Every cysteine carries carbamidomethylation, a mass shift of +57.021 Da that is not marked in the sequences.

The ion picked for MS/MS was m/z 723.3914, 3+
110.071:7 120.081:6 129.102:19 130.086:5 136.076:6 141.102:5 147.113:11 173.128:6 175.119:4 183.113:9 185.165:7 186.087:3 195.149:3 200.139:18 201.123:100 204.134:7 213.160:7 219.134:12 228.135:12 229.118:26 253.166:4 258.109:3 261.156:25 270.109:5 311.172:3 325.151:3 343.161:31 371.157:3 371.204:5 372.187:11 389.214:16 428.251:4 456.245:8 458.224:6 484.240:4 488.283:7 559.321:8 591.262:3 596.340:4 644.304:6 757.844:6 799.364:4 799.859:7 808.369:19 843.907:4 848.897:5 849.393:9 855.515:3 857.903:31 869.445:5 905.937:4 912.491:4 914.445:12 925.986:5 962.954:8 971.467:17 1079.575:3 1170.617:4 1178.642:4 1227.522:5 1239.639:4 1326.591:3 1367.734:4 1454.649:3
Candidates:
1. VTQEWKPAGELKPGDTIVLS (confidence 90%)
Modifications: none; Precursor mass error: -0.1 ppm; Residues the ladder does not order: V1-T2, Q3-E4, K6-P7, A8-L11, P13-I17, L19-S20
Annotated peaks:
110.071 7 ?
120.081 6 ?
129.102 19 ?
130.086 5 ?
136.076 6 ?
141.102 5 ?
147.113 11 ?
173.128 6 a2
175.119 4 ?
183.113 9 b2-H2O
185.165 7 ?
186.087 3 ?
195.149 3 ?
200.139 18 ?
201.123 100 b2
204.134 7 ?
213.160 7 ?
219.134 12 y2
228.135 12 ?
229.118 26 ?
253.166 4 ?
258.109 3 internal-AGE
261.156 25 ?
270.109 5 internal-PGD
311.172 3 b3-H2O
325.151 3 ?
343.161 31 ?
371.157 3 internal-PGDT
371.204 5 ?
372.187 11 ?
389.214 16 ?
428.251 4 internal-GELK
456.245 8 ?
458.224 6 b4
484.240 4 internal-PGDTI
488.283 7 ?
559.321 8 ?
591.262 3 ?
596.340 4 internal-PAGELK
644.304 6 b5
757.844 6 ?
799.364 4 ?
799.859 7 ?
808.369 19 ?
843.907 4 ?
848.897 5 ?
849.393 9 ?
855.515 3 ?
857.903 31 ?
869.445 5 b7
905.937 4 ?
912.491 4 ?
914.445 12 ?
925.986 5 b17^2
962.954 8 ?
971.467 17 ?
1079.575 3 ?
1170.617 4 ?
1178.642 4 ?
1227.522 5 ?
1239.639 4 b11
1326.591 3 ?
1367.734 4 b12
1454.649 3 ?

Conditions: Enzyme: trypsin. The spectra come from Orbitrap Exploris 480, and fragmentation was by HCD.